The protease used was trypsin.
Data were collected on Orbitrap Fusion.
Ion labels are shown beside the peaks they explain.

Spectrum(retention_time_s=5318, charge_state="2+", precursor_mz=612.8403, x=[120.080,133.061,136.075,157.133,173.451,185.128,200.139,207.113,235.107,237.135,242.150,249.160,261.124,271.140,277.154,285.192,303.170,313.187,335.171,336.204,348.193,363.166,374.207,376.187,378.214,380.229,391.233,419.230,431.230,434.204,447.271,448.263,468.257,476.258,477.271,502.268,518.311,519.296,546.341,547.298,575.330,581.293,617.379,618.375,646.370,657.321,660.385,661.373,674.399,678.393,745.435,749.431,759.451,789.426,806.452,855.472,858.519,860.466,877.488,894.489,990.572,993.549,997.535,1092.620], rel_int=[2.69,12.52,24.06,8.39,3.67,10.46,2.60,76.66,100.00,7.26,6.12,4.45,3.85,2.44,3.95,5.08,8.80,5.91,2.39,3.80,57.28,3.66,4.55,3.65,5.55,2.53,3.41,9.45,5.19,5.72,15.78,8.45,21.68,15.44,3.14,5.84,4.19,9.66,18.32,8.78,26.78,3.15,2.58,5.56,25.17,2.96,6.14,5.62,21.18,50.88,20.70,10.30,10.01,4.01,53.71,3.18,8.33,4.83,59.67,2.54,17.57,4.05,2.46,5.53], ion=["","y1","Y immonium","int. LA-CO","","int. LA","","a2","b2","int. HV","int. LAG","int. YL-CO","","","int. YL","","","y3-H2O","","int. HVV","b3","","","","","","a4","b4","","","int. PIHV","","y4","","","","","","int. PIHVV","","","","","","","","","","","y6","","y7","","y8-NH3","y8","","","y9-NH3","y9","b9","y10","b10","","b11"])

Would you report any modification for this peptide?
No, none.

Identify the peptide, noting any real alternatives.
AYLAGAPIHVVN
Reliability: firm, 99%